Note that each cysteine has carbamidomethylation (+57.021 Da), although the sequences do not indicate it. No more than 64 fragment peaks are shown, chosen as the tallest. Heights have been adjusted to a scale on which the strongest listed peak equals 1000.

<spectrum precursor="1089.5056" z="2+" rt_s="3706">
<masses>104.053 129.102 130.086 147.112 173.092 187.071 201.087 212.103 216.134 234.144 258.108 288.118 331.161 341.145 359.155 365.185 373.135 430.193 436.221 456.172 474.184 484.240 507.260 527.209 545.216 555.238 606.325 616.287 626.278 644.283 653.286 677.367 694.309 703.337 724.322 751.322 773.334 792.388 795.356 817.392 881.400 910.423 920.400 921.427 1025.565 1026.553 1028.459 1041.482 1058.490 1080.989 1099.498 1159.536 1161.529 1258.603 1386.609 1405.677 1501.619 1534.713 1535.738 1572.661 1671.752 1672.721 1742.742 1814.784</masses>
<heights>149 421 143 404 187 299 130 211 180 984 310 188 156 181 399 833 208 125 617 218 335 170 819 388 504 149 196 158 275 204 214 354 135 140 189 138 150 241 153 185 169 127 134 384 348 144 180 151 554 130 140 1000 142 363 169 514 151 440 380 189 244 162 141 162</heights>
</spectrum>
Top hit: ATGEADVEFVTHEDAVAAMSK (prob. 99%)
Mods: none
Elemental formula: C92H144N24O35S
Monoisotopic mass: 2176.9947 Da
Precursor error: +0.9 ppm
Matched intensity: 80%
Backbone bonds with an ion: 18 of 20
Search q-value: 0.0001
Protein match: Heterogeneous nuclear ribonucleoprotein H3 (HNRNPH3, P31942)
Protein positions: 233-253
Observed mass: 2176.997 Da
Residues the ladder does not order: A1-T2, G3-E4
Fragment matches: 147.112 is y1; 234.144 is y2; 365.185 is y3; 436.221 is y4; 507.260 is y5; 606.325 is y6; 677.367 is y7; 792.388 is y8; 921.427 is y9; 1058.490 is y10; 1159.536 is y11; 1258.603 is y12; 1405.677 is y13; 703.337 is y13^2; 1534.713 is y14; 817.392 is y15^2; 910.423 is y17^2; 173.092 is b2; 359.155 is b4; 430.193 is b5; 545.216 is b6; 644.283 is b7; 773.334 is b8; 920.400 is b9; 1386.609 is b13; 1501.619 is b14; 751.322 is b14^2; 1572.661 is b15; 1671.752 is b16; 129.102 is y1-H2O; 130.086 is y1-NH3; 216.134 is y2-H2O; 1041.482 is y10-NH3; 212.103 is b3-H2O; 341.145 is b4-H2O; 527.209 is b6-H2O; 626.278 is b7-H2O; 331.161 is a4; 616.287 is a7; 1080.989 is precursor-NH3^2; 187.071 is internal-GE; 201.087 is internal-EA; 258.108 is internal-GEA; 288.118 is internal-TGE; 373.135 is internal-GEAD; 104.053 is Imm-M

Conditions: Species sampled: Homo sapiens. Sample conditions: strain: VCaP; material: prostate cancer cell line. Digestion protease: trypsin. MS2 spectra: HCD, acquired on Q Exactive Plus.